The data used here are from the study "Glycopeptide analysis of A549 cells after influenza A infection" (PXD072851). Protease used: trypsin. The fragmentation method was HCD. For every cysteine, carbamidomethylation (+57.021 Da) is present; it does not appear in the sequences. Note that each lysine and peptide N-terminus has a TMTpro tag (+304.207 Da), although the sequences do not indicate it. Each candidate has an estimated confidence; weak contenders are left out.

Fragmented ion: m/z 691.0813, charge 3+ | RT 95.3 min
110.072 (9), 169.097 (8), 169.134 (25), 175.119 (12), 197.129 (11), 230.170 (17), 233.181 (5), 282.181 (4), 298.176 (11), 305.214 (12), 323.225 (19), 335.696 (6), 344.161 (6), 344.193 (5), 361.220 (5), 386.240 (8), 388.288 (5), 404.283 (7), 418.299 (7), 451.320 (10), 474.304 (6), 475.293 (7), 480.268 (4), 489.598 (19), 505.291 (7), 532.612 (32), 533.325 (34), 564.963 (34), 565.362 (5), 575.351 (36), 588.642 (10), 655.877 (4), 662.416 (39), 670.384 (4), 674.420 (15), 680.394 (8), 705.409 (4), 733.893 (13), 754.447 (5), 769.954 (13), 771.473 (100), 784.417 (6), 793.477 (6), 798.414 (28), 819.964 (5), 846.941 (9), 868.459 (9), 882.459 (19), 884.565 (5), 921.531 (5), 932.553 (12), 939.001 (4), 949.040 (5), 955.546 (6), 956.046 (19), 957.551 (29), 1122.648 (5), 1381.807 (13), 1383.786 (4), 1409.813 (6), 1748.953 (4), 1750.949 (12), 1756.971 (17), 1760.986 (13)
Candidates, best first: {"LDFLRPYTVPNK": "firm"}
Calculated mass: 2070.2123 Da
Precursor mass error: +4.7 ppm
Explained intensity: 22%
Backbone bonds with an ion: 9 of 11
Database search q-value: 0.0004
Taxon: Homo sapiens
Observed mass: 2070.222 Da
Stretches of unproven order: P6-T8
Matched peaks: y1+ +K at 451.320 | y2+ +N at 565.362 | y3+ +P at 662.416 | y7+ at 1122.648 | y10++ +FLR at 769.954 | b1+ +L at 418.299 | b2+ +D at 533.325 | b3+ +F at 680.394 | b4+ +L at 793.477 | b5++ +R at 475.293 | b8++ +PYT at 655.877 | b9+ +V at 1409.813 | b9++ at 705.409 | b5-NH3+ at 932.553 | a9+ at 1381.807 | tag ion at 305.214